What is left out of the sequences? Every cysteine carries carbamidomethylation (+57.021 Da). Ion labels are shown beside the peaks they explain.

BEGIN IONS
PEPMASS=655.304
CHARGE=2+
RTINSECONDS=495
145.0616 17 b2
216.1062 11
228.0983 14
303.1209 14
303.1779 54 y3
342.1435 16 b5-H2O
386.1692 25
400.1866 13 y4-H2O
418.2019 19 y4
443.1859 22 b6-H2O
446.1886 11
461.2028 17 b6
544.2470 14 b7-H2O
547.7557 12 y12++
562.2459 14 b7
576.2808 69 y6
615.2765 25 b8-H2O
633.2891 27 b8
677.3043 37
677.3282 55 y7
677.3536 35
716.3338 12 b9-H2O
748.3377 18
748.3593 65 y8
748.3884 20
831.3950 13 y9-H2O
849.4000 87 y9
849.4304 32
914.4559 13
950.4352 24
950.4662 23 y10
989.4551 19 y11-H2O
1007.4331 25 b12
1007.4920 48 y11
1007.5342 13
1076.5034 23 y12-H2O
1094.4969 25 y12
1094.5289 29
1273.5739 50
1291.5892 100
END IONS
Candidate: SGASGTTATGTDAGR
How sure: 99%
Modifications: none; Chemical formula: C49H84N18O24; Calculated monoisotopic mass: 1308.5906 Da; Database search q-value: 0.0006; Residues whose order the peaks leave open: S1-G2, G10-T11, A13-R15

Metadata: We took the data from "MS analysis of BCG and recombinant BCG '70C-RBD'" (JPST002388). Digested with trypsin. The instrument was TripleTOF 5600.